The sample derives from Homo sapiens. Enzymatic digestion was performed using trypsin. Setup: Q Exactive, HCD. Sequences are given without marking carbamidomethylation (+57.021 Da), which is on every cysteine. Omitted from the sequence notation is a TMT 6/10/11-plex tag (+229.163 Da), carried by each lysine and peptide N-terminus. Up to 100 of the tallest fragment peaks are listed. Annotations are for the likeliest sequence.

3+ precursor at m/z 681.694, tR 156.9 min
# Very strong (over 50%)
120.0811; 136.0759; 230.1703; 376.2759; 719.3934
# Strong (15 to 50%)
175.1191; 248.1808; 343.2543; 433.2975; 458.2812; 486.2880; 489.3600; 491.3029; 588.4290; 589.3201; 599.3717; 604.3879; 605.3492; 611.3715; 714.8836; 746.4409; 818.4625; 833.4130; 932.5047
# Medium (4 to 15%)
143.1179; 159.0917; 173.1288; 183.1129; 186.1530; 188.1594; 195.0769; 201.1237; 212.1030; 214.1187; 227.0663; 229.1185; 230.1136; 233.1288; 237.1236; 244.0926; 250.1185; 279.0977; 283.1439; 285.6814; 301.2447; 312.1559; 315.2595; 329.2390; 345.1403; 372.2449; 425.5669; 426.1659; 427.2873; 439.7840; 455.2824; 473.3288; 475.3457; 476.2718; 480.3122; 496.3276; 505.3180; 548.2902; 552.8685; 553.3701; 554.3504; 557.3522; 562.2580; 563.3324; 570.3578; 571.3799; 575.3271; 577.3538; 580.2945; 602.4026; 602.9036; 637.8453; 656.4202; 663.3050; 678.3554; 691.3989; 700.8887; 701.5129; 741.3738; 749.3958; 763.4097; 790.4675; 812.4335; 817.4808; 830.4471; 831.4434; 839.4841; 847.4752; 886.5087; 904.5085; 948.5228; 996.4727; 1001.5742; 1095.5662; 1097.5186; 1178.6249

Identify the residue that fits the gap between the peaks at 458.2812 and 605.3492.
Delta = 147.0680; match: phenylalanine (F) (residue mass 147.0684).

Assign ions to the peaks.
mz,ion
376.2759,y1 +K
491.3029,y2 +D
604.3879,y3 +L
847.4752,y5 +QD
948.5228,y6 +T
329.2390,b1 +V
458.2812,b2 +E
605.3492,b3 +F
719.3934,b4 +N
818.4625,b5 +V
932.5047,b6 +N
1095.5662,b7 +Y
830.4471,y5-17
301.2447,a1
577.3538,a3
691.3989,a4
790.4675,a5
904.5085,a6
201.1237,int(DL-28)
212.1030,int(TQ-18)
214.1187,int(NV)
229.1185,int(DL)
230.1136,int(TQ)
244.0926,int(QD)
345.1403,int(TQD)
120.0811,immonium F
136.0759,immonium Y
230.1703,tag ion
831.4434,y5-17 isotope

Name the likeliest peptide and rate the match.
VEFNVNYTQDLDK
Estimated confidence: 90%

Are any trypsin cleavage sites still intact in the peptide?
None were missed.